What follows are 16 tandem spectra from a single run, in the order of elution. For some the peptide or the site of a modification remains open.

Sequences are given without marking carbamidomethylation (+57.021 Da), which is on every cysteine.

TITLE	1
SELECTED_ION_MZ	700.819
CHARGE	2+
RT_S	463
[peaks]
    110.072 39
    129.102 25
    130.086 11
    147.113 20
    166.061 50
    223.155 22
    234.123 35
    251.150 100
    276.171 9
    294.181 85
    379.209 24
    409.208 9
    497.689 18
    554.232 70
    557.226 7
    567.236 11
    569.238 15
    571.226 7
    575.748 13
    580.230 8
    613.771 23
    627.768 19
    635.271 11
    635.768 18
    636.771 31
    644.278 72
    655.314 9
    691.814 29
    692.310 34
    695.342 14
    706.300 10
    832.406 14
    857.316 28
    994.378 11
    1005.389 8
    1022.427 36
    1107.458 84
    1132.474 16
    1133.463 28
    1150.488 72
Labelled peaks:
- 110.072: immonium H
- 129.102: y1-H2O
- 130.086: y1-NH3
- 147.113: y1
- 223.155: a2
- 251.150: b2
- 276.171: y2-H2O
- 294.181: y2
- 379.209: b3
- 409.208: y3
- 554.232: b8^2
- 567.236: y8-NH3^2
- 569.238: y4
- 575.748: y8^2
- 627.768: b9^2
- 635.271: y9-H2O^2
- 635.768: y9-NH3^2
- 644.278: y9^2
- 691.814: p-H2O^2
- 692.310: p-NH3^2
- 695.342: b5
- 706.300: y5
- 832.406: b6
- 1022.427: y7
- 1107.458: b8
- 1132.474: y8-H2O
- 1133.463: y8-NH3
- 1150.488: y8
Best candidate: IHQCRHCDFK, very high, 99%
Intensity explained: 79% | Backbone bonds with an ion: 8 of 9 | Taxon: Homo sapiens | Observed mass: 1399.623 Da | Order not fixed by the main ion series: C4-R5

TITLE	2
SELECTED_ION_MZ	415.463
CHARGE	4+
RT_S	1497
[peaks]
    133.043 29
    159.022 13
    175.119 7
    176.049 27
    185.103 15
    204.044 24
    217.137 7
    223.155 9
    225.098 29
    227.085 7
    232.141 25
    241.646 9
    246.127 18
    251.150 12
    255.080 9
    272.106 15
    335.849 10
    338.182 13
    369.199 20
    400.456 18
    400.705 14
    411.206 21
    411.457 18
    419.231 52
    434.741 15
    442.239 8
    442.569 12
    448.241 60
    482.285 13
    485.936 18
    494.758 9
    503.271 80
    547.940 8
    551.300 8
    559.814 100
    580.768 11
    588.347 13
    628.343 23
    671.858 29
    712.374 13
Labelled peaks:
- 133.043: immonium C(cam)
- 175.119: y1
- 176.049: a1
- 185.103: y3^2
- 204.044: b1
- 223.155: int HL-CO
- 225.098: int SH
- 232.141: y2
- 241.646: y4^2
- 251.150: int HL
- 335.849: y8^3
- 338.182: int ISH
- 369.199: y3
- 411.206: p-NH3^4
- 411.457: p-NH3^4 iso1
- 419.231: y10^3
- 434.741: y7^2
- 448.241: y11^3
- 482.285: y4
- 485.936: y12^3
- 494.758: y8-NH3^2
- 503.271: y8^2
- 551.300: y9-NH3^2
- 559.814: y9^2
- 580.768: b9-NH3^2
- 628.343: y10^2
- 671.858: y11^2
- 712.374: y6
Best candidate: [+43.0058]-CISHLHRTELHGR, very high, 99%
Intensity explained: 83% | Backbone bonds with an ion: 11 of 12 | Taxon: Homo sapiens | Observed mass: 1657.823 Da | Order not fixed by the main ion series: T8-E9

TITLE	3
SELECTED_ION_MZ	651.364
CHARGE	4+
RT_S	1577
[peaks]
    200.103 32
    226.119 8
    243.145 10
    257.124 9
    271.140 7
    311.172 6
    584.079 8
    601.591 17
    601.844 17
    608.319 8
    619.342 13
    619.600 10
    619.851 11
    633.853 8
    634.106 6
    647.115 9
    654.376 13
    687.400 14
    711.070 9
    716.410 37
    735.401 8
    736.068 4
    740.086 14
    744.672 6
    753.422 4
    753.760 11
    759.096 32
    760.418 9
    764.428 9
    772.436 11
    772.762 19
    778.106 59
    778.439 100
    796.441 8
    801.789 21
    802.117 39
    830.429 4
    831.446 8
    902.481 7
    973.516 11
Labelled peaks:
- 200.103: b3
- 243.145: a4
- 257.124: int GAAG
- 271.140: b4
- 601.591: y23^4
- 601.844: y23^4 iso1
- 654.376: y17^3
- 687.400: y18^3
- 716.410: y19^3
- 740.086: y20^3
- 759.096: y21^3
- 778.106: y22^3
- 778.439: y22^3 iso1
- 801.789: y23^3
- 802.117: y23^3 iso1
Best candidate: AGAAGGASVGGSGLPRGRRPPRWRQK, high, 90%
Intensity explained: 66% | Backbone bonds with an ion: 7 of 25 | Taxon: Homo sapiens | Observed mass: 2601.427 Da | Order not fixed by the main ion series: A1-A3, G10-K26

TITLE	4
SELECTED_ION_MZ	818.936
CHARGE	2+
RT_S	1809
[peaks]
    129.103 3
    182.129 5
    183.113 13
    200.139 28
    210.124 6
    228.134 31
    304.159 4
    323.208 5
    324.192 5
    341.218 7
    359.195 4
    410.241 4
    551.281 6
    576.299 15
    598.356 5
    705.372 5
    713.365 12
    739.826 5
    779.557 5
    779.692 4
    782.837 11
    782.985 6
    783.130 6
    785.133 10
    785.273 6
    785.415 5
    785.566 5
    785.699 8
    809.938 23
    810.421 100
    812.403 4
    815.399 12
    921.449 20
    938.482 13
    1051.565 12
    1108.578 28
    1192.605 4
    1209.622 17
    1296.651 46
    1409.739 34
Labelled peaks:
- 129.103: y1-H2O
- 200.139: a2
- 210.124: b2-H2O
- 228.134: b2
- 323.208: b3-H2O
- 324.192: b3-NH3
- 341.218: b3
- 359.195: int ISTG
- 410.241: b4-H2O
- 551.281: b11-NH3^2
- 576.299: y6
- 705.372: y14^2
- 713.365: y7
- 809.938: p-H2O^2
- 810.421: y8
- 921.449: y9-NH3
- 938.482: y9
- 1051.565: y10
- 1108.578: y11
- 1192.605: y12-NH3
- 1209.622: y12
- 1296.651: y13
- 1409.739: y14
Best candidate: QVISTGIQPHGETAAK, very high, 99%
Intensity explained: 79% | Backbone bonds with an ion: 9 of 15 | Taxon: Homo sapiens | Observed mass: 1635.857 Da | Order not fixed by the main ion series: Q1-V2, G11-K16

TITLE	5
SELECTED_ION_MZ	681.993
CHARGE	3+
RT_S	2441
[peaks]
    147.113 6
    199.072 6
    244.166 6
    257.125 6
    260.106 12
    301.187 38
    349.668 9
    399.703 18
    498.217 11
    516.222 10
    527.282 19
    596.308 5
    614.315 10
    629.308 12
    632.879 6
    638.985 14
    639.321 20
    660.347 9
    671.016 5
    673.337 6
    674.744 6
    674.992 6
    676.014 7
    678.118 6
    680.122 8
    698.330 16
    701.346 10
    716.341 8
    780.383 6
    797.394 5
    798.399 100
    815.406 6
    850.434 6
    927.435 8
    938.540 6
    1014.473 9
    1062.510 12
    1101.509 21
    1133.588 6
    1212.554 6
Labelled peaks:
- 147.113: y1
- 257.125: int QAG
- 260.106: b2
- 301.187: y3
- 399.703: y8^2
- 498.217: b5-H2O
- 516.222: b5
- 527.282: y5
- 596.308: y6-H2O
- 614.315: y6
- 629.308: b6
- 698.330: b7-H2O
- 701.346: y7
- 716.341: b7
- 780.383: y8-H2O
- 797.394: b8-H2O
- 798.399: y8
- 815.406: b8
- 927.435: y9
- 1014.473: y10
- 1101.509: y11
Best candidate: MQAGQISVQSSEPSSPEPGK, very high, 99%
Intensity explained: 69% | Backbone bonds with an ion: 14 of 19 | Taxon: Homo sapiens | Observed mass: 2042.957 Da | Order not fixed by the main ion series: M1-Q2, A3-Q5, P16-E17, P18-G19

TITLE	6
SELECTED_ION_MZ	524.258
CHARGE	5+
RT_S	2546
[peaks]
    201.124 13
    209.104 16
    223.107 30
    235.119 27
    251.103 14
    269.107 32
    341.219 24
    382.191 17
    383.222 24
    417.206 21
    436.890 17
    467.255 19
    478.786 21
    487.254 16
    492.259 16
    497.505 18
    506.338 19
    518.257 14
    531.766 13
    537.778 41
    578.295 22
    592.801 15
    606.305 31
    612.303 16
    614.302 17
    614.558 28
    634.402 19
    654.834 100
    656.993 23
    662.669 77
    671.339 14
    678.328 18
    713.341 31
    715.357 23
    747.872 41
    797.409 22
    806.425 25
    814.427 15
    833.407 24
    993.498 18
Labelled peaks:
- 201.124: int SI
- 223.107: a2
- 235.119: int HP
- 251.103: b2
- 269.107: int MH
- 382.191: int IMH
- 436.890: y11^3
- 487.254: y8^2
- 492.259: int PGTHV
- 537.778: y9^2
- 606.305: y10^2
- 654.834: y11^2
- 662.669: y17^3
- 747.872: y12^2
- 797.409: y13^2
- 993.498: y17^2
Best candidate: YSIMHPGTHVWPHTGPTNCRLR, high, 90%
Intensity explained: 52% | Backbone bonds with an ion: 8 of 21 | Taxon: Homo sapiens | Observed mass: 2616.254 Da | Order not fixed by the main ion series: Y1-S2, I3-H5, P6-H9, G15-R22

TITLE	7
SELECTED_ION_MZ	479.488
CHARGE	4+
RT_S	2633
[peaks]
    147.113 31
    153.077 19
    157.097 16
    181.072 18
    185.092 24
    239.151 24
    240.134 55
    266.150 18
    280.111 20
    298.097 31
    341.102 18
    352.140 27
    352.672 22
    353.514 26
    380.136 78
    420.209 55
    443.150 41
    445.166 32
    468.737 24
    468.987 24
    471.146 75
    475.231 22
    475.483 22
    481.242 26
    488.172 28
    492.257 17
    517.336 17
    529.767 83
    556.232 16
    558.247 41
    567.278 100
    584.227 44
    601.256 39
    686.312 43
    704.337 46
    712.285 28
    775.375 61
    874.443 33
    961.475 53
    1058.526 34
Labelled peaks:
- 147.113: y1
- 153.077: a1
- 157.097: int PS-CO
- 181.072: b1
- 185.092: int PS
- 341.102: b2
- 352.672: y6^2
- 353.514: y10^3
- 420.209: y4
- 475.231: p-NH3^4
- 475.483: p-NH3^4 iso1
- 481.242: y9^2
- 488.172: b3
- 492.257: int PSVAH
- 529.767: y10^2
- 567.278: y5
- 601.256: b4
- 704.337: y6
- 712.285: b5-NH3
- 775.375: y7
- 874.443: y8
- 961.475: y9
- 1058.526: y10
Best candidate: [+43.0058]-HCFLQKPSVAHFGSEK, very high, 99%
Intensity explained: 57% | Backbone bonds with an ion: 12 of 15 | Taxon: Homo sapiens | Observed mass: 1913.923 Da | Order not fixed by the main ion series: Q5-K6, G13-E15

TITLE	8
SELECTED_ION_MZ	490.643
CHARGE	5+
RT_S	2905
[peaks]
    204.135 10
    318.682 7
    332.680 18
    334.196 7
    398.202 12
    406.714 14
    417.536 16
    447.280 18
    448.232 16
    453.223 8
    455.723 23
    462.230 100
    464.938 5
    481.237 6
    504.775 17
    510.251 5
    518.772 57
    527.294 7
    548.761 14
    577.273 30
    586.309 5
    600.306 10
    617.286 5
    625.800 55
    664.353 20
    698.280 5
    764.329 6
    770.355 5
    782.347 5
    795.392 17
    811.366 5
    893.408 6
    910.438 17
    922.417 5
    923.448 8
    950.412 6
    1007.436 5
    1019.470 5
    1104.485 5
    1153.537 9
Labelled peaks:
- 204.135: y2
- 332.680: b5^2
- 398.202: b6^2
- 417.536: y11^3
- 453.223: b7-H2O^2
- 455.723: y8^2
- 462.230: b7^2
- 481.237: y4
- 510.251: int QLHM
- 518.772: b8^2
- 527.294: b4
- 548.761: y9^2
- 577.273: y10^2
- 600.306: b9^2
- 617.286: y11-NH3^2
- 625.800: y11^2
- 664.353: b5
- 795.392: b6
- 910.438: y8
- 923.448: b7
- 1153.537: y10
Best candidate: ERQLHMQLYPGWSARDNYGK, very high, 99%
Intensity explained: 76% | Backbone bonds with an ion: 11 of 19 | Observed mass: 2448.179 Da | Order not fixed by the main ion series: E1-L4, S13-D16, N17-Y18, G19-K20

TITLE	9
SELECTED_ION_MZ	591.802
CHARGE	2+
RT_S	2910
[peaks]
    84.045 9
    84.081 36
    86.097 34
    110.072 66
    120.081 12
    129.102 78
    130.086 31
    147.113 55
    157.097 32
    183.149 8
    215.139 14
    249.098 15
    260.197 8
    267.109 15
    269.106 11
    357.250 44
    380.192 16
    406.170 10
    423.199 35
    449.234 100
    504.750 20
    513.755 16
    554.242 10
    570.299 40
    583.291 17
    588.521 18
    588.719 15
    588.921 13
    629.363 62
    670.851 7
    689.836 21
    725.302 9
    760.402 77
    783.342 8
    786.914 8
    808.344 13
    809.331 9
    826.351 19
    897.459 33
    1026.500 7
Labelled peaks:
- 84.045: immonium E-H2O
- 84.081: immonium K-NH3
- 86.097: immonium L/I
- 110.072: immonium H
- 129.102: a1
- 130.086: y1-NH3
- 147.113: y1
- 157.097: b1
- 249.098: int EH-H2O
- 260.197: y2
- 267.109: int EH
- 269.106: int HM
- 357.250: y3
- 423.199: b3
- 449.234: y8^2
- 504.750: y9-H2O^2
- 513.755: y9^2
- 554.242: b4
- 583.291: p-NH3^2
- 629.363: y6
- 725.302: b6
- 760.402: y7
- 808.344: b7-H2O
- 809.331: b7-NH3
- 826.351: b7
- 897.459: y8
- 1026.500: y9
Best candidate: [+43.0058]-LEHMGNTPLK, very high, 99%
Intensity explained: 82% | Backbone bonds with an ion: 8 of 9 | Taxon: Homo sapiens | Observed mass: 1181.589 Da | Order not fixed by the main ion series: G5-N6

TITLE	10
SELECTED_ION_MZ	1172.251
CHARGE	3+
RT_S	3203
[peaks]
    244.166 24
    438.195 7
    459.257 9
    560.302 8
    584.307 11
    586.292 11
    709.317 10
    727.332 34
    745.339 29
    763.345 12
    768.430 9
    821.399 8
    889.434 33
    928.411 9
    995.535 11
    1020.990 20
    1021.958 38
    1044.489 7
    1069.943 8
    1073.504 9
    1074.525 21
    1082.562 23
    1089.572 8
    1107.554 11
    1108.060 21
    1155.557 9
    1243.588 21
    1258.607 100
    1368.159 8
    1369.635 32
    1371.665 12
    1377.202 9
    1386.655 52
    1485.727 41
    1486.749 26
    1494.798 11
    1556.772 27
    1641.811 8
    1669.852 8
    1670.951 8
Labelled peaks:
- 244.166: y2
- 459.257: y4
- 560.302: y5
- 584.307: int PTSLGQ
- 586.292: y11^2
- 745.339: b8-H2O
- 763.345: b8
- 889.434: y8
- 1074.525: y10
- 1243.588: b13-H2O
- 1258.607: y12
- 1369.635: y13-NH3
- 1386.655: y13
- 1485.727: y14
- 1556.772: y15
- 1641.811: b17-H2O
- 1669.852: y16
Best candidate: STPSTSTTPTATQPTSLGQLAVQSPGQSNQTTNPK selected as M+1, high, 90%
Intensity explained: 59% | Backbone bonds with an ion: 12 of 34 | Taxon: Homo sapiens | Observed mass: 3513.731 Da (M+1 peak) | Order not fixed by the main ion series: S1-T8, P9-Q19, G26-Q27, S28-Q30, T32-N33, P34-K35

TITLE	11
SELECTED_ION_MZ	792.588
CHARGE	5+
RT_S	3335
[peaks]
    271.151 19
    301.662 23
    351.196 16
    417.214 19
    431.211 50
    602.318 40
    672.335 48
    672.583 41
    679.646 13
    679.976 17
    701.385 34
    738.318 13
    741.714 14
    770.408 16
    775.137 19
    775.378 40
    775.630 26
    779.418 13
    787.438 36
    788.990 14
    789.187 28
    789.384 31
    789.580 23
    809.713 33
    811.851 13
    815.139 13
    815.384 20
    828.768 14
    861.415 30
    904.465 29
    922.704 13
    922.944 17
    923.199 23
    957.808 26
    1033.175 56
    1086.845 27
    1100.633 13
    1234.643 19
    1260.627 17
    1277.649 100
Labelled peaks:
- 271.151: b2
- 301.662: b5^2
- 351.196: b6^2
- 431.211: b7^2
- 602.318: b5
- 701.385: b6
- 738.318: b13^2
- 741.714: y18^3
- 779.418: y19^3
- 788.990: p-NH3^5
- 789.187: p-NH3^5 iso1
- 789.384: p-NH3^5 iso2
- 789.580: p-NH3^5 iso3
- 811.851: b14^2
- 861.415: b7
- 904.465: y23^3
- 957.808: y24^3
- 1033.175: y26^3
Best candidate: NRPPHVCPECGGNFLQANFQTHLREACLHVSRR selected as M+1, high, 85%
Intensity explained: 45% | Backbone bonds with an ion: 9 of 32 | Taxon: Homo sapiens | Observed mass: 3957.904 Da (M+1 peak) | Order not fixed by the main ion series: N1-R2, P3-H5, P8-E9, G11-N13, Q16-R33

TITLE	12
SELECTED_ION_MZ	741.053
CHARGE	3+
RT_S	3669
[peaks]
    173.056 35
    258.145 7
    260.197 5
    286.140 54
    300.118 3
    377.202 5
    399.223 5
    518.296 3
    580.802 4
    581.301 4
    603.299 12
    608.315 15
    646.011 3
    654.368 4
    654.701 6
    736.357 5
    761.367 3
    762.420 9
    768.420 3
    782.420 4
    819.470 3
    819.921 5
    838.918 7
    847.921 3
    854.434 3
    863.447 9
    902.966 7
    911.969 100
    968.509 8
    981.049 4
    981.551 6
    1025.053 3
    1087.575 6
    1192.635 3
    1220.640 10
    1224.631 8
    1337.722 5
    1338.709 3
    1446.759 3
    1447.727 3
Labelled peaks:
- 173.056: b1
- 258.145: a2
- 286.140: b2
- 300.118: int PSD
- 377.202: y3
- 399.223: b3
- 603.299: y5
- 608.315: y17^3
- 646.011: y18^3
- 761.367: y7
- 762.420: y14^2
- 819.921: y15^2
- 854.434: y16-H2O^2
- 863.447: y16^2
- 902.966: y17-H2O^2
- 911.969: y17^2
- 968.509: y18^2
- 1025.053: y19^2
- 1087.575: y10
- 1224.631: y11
- 1337.722: y12
Best candidate: [+43.0058]-ELLPSDSVLHGRISAPETEK, very high, 99%
Intensity explained: 79% | Backbone bonds with an ion: 12 of 19 | Taxon: Homo sapiens | Observed mass: 2220.137 Da | Order not fixed by the main ion series: S7-V8, G11-I13, S14-A15, P16-E17, T18-K20

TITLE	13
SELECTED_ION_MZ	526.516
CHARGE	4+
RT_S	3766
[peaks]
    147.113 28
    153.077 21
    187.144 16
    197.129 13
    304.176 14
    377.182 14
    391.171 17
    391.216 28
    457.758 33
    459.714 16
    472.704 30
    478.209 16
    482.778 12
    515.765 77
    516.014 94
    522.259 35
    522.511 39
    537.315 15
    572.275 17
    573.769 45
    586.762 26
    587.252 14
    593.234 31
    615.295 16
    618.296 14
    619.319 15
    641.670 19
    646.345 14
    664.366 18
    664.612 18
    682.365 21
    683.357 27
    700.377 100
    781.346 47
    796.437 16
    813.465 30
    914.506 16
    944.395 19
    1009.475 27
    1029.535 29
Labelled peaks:
- 147.113: y1
- 153.077: a1
- 304.176: int FR
- 391.171: b6-NH3^2
- 457.758: y7^2
- 472.704: b7-NH3^2
- 522.259: p-NH3^4
- 522.511: p-NH3^4 iso1
- 537.315: y4
- 586.762: b9-NH3^2
- 641.670: y15^3
- 683.357: y5-NH3
- 700.377: y5
- 796.437: y6-NH3
- 813.465: y6
- 914.506: y7
- 944.395: b7-NH3
- 1029.535: y8
Best candidate: [+43.0058]-HGFRQEYLDTLYRYAK, high, 90%
Intensity explained: 47% | Backbone bonds with an ion: 7 of 15 | Taxon: Homo sapiens | Observed mass: 2102.035 Da | Order not fixed by the main ion series: G2-L8, R13-A15

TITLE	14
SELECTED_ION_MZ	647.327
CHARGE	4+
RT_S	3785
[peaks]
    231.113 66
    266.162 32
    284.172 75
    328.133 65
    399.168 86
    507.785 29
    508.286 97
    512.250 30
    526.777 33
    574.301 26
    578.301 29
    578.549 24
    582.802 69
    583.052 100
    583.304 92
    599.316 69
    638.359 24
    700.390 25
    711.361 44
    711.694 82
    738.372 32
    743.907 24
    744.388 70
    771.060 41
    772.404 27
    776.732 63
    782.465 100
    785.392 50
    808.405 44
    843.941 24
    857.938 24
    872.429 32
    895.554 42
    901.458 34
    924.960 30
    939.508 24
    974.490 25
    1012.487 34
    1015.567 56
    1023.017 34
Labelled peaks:
- 231.113: a2
- 266.162: y2-H2O
- 284.172: y2
- 582.802: y20^4
- 583.052: y20^4 iso1
- 583.304: y20^4 iso2
- 599.316: y5
- 711.361: y18^3
- 711.694: y18^3 iso1
- 738.372: y12^2
- 776.732: y20^3
- 785.392: y6
- 808.405: b14^2
- 857.938: b15^2
- 872.429: y7
- 901.458: b16^2
- 1012.487: b9
Best candidate: [-17.0265]-QFPVTRGQDVGRYQVSWSLDHK, high, 90%
Intensity explained: 49% | Backbone bonds with an ion: 9 of 21 | Taxon: Homo sapiens | Observed mass: 2585.279 Da | Order not fixed by the main ion series: Q1-F2, P3-V4, T5-D9, G11-Q14, S18-D20, H21-K22

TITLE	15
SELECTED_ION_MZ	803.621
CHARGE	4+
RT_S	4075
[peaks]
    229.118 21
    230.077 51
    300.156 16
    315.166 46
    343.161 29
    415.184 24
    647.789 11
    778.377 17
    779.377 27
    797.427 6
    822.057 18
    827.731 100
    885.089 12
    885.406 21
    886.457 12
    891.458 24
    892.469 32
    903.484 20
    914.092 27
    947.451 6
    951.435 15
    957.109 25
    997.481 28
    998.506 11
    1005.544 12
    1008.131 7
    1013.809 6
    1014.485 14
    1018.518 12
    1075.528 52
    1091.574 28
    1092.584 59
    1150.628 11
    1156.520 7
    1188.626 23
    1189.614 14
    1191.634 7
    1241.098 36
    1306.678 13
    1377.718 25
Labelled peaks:
- 230.077: b2
- 300.156: int GIE
- 315.166: a3
- 343.161: b3
- 827.731: y22^3
- 885.089: y24^3
- 886.457: y8-NH3
- 903.484: y8
- 914.092: y25^3
- 957.109: y26^3
- 998.506: y17^2
- 1013.809: y28^3
- 1018.518: y9
- 1075.528: y10
- 1188.626: y11
- 1241.098: y22^2
Best candidate: [+43.0058]-EGIESGDPGTDDGRFYFHLGDAMQRVGNK, high, 90%
Intensity explained: 52% | Backbone bonds with an ion: 11 of 28 | Taxon: Homo sapiens | Observed mass: 3210.455 Da | Order not fixed by the main ion series: G6-D7, P8-D12, G13-H18, A22-K29

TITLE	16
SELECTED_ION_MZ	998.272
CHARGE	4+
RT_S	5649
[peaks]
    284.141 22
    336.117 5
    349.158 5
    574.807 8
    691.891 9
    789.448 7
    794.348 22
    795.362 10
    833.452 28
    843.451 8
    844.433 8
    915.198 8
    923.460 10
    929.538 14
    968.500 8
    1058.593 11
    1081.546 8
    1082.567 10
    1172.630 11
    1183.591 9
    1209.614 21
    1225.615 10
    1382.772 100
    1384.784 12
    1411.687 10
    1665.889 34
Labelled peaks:
- 284.141: int PW
- 691.891: y13^2
- 833.452: y15^2
- 929.538: y9
- 1058.593: y10
- 1081.546: b12
- 1172.630: y11
- 1209.614: b13
- 1382.772: y13
- 1665.889: y15
Best candidate: GAGNPQASTLALQSNITQCLLGQPWPLNEAQVQASVVK selected as M+1, low, 55%
Observed mass: 3989.059 Da (M+1 peak)

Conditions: Species sampled: Homo sapiens. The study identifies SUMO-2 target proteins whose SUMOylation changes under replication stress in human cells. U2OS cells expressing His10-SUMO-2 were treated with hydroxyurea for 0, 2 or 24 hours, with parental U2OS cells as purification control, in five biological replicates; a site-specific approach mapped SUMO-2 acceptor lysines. Enzyme used for proteolysis: trypsin. Method used for fragmentation: HCD.